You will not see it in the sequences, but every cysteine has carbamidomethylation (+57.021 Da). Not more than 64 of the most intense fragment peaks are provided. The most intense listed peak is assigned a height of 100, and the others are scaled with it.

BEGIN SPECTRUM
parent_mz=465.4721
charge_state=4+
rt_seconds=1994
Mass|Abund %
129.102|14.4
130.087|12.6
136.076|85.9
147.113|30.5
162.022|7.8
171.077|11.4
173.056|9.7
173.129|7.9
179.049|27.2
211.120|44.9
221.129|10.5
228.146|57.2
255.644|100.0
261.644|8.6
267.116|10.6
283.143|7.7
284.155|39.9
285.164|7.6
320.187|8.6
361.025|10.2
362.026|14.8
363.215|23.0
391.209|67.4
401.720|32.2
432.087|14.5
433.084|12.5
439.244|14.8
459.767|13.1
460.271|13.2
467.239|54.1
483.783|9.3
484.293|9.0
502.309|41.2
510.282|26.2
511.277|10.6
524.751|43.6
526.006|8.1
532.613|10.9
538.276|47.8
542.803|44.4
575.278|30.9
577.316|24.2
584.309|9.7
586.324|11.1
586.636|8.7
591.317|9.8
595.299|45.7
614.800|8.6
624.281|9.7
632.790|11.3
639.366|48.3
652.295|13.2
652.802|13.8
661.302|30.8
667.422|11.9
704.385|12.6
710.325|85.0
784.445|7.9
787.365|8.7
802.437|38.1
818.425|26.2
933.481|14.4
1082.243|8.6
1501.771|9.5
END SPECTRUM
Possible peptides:
1. ARYFGDTDMYHRAQK (prob. 99%)
Formula: C81H119N25O24S | Monoisotopic mass: 1857.8581 Da | Share of listed intensity explained: 62% | Bonds covered: 11 of 14 | Source protein: DnaJ homolog subfamily B member 12 (DNAJB12, Q9NXW2) | Taxon: Homo sapiens | Residues whose order the peaks leave open: A1-R2, R12-Q14
Fragment annotation: y(1) at 147.113, y(4) at 502.309, y(5) at 639.366, y(5)(2+) at 320.187, y(6) at 802.437, y(6)(2+) at 401.720, y(7) at 933.481, y(7)(2+) at 467.239, y(8)(2+) at 524.751, y(9)(2+) at 575.278, y(10)(2+) at 632.790, y(11)(2+) at 661.302, b(2) at 228.146, b(3) at 391.209, b(4) at 538.276, b(5) at 595.299, b(6) at 710.325, y(1)-H2O at 129.102, y(1)-NH3 at 130.087, y(10)-NH3(2+) at 624.281, y(11)-H2O(2+) at 652.295, b(2)-NH3 at 211.120, a(3) at 363.215, a(4) at 510.282, internal-GD at 173.056, Imm-Y at 136.076, y(11)-H2O(2+) M+1 at 652.802

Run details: The sample comes from Homo sapiens. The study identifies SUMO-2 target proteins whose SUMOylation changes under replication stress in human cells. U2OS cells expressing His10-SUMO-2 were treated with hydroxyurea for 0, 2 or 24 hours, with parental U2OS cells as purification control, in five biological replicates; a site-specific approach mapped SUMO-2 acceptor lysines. Conditions of this sample: strain: U2OS; extract: His10-SUMO-2 conjugate purification (denaturing). The digestion used trypsin. Fragmented using HCD.